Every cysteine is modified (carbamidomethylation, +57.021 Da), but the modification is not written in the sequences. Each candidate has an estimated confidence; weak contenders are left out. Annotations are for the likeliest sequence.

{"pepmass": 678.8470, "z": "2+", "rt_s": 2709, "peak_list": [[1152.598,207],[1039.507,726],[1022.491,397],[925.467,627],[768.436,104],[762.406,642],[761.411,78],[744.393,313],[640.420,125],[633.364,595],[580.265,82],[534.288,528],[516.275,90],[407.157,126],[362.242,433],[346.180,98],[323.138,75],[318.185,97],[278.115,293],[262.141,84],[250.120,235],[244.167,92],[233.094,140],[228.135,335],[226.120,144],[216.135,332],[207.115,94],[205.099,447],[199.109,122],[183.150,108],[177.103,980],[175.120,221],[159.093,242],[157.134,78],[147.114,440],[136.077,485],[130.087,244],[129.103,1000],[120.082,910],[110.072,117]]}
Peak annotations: {"147.11": "y1", "362.24": "y3", "534.29": "y5", "633.36": "y6", "762.41": "y7", "925.47": "y8", "1039.51": "y9", "1152.60": "y10", "205.10": "b2", "318.19": "b3", "129.10": "y1-H2O", "130.09": "y1-NH3", "516.28": "y5-H2O", "744.39": "y7-H2O", "1022.49": "y9-NH3", "177.10": "a2", "216.14": "internal SK", "228.14": "internal IN", "250.12": "internal NY-CO", "278.12": "internal NY", "407.16": "internal NYE", "120.08": "immonium F", "136.08": "immonium Y"}
Best candidate: GFINYEVGDSKK - 0.99
Mods: none | Calculated mass: 1355.6721 Da | Precursor error: +5.4 ppm | Organism: Homo sapiens | Measured neutral mass: 1355.679 Da

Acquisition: Species of origin: Homo sapiens. Fragmentation was carried out by HCD.